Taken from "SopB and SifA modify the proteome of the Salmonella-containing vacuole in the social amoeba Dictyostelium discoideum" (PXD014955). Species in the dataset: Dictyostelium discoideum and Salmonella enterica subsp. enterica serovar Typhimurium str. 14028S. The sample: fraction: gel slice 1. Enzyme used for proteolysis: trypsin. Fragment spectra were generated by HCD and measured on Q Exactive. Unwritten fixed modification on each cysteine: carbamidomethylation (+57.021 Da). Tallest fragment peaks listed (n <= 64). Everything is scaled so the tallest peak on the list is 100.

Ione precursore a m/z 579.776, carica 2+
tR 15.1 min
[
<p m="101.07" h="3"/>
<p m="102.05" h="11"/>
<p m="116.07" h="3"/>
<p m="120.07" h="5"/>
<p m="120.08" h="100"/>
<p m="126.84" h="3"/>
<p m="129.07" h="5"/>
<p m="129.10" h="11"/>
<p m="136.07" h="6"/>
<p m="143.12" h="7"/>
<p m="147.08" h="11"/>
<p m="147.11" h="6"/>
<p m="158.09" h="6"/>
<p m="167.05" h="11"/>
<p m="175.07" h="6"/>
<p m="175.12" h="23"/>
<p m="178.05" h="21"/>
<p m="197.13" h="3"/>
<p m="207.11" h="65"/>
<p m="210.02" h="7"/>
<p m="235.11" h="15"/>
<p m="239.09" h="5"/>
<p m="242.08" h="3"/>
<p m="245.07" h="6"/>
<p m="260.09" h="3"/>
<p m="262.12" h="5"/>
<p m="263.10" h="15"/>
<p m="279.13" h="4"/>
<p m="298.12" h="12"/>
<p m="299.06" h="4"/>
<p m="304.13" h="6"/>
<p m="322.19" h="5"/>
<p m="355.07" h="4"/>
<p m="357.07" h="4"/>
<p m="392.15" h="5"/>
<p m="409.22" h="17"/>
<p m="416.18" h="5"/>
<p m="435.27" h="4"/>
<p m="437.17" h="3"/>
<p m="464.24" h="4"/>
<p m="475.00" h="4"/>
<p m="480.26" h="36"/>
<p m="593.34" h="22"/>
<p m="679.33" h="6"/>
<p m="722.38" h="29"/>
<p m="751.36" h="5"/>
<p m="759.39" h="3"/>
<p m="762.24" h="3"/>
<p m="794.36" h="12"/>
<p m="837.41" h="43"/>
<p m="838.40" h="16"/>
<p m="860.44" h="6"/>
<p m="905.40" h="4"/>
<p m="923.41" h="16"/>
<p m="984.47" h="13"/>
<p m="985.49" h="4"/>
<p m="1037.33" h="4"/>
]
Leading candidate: SSFDEIASFR - 0.99
PTMs: none | Elemental formula: C51H75N13O18 | Theoretical neutral mass: 1157.5353 Da | Intensity explained: 66% | Source protein: Ras-like protein rasG (rasG, P15064) | Protein's organism: Dictyostelium discoideum | Precursor neutral mass: 1157.537 Da
Fragment annotation:
[
<p m="101.07" h="3"/> <n/a>
<p m="102.05" h="11"/> <imm(E)>
<p m="116.07" h="3"/> <n/a>
<p m="120.07" h="5"/> <n/a>
<p m="120.08" h="100"/> <imm(F)>
<p m="126.84" h="3"/> <n/a>
<p m="129.07" h="5"/> <n/a>
<p m="129.10" h="11"/> <n/a>
<p m="136.07" h="6"/> <n/a>
<p m="143.12" h="7"/> <n/a>
<p m="147.08" h="11"/> <a2>
<p m="147.11" h="6"/> <n/a>
<p m="158.09" h="6"/> <y1-NH3>
<p m="167.05" h="11"/> <n/a>
<p m="175.07" h="6"/> <b2>
<p m="175.12" h="23"/> <y1>
<p m="178.05" h="21"/> <n/a>
<p m="197.13" h="3"/> <n/a>
<p m="207.11" h="65"/> <internal-SF-CO>
<p m="210.02" h="7"/> <n/a>
<p m="235.11" h="15"/> <internal-SF>
<p m="239.09" h="5"/> <n/a>
<p m="242.08" h="3"/> <n/a>
<p m="245.07" h="6"/> <internal-DE>
<p m="260.09" h="3"/> <n/a>
<p m="262.12" h="5"/> <n/a>
<p m="263.10" h="15"/> <internal-FD>
<p m="279.13" h="4"/> <n/a>
<p m="298.12" h="12"/> <n/a>
<p m="299.06" h="4"/> <n/a>
<p m="304.13" h="6"/> <b3-H2O>
<p m="322.19" h="5"/> <y2>
<p m="355.07" h="4"/> <n/a>
<p m="357.07" h="4"/> <n/a>
<p m="392.15" h="5"/> <internal-FDE>
<p m="409.22" h="17"/> <y3>
<p m="416.18" h="5"/> <n/a>
<p m="435.27" h="4"/> <n/a>
<p m="437.17" h="3"/> <b4>
<p m="464.24" h="4"/> <n/a>
<p m="475.00" h="4"/> <n/a>
<p m="480.26" h="36"/> <y4>
<p m="593.34" h="22"/> <y5>
<p m="679.33" h="6"/> <n/a>
<p m="722.38" h="29"/> <y6>
<p m="751.36" h="5"/> <n/a>
<p m="759.39" h="3"/> <n/a>
<p m="762.24" h="3"/> <n/a>
<p m="794.36" h="12"/> <n/a>
<p m="837.41" h="43"/> <y7>
<p m="838.40" h="16"/> <n/a>
<p m="860.44" h="6"/> <n/a>
<p m="905.40" h="4"/> <n/a>
<p m="923.41" h="16"/> <n/a>
<p m="984.47" h="13"/> <y8>
<p m="985.49" h="4"/> <n/a>
<p m="1037.33" h="4"/> <n/a>
]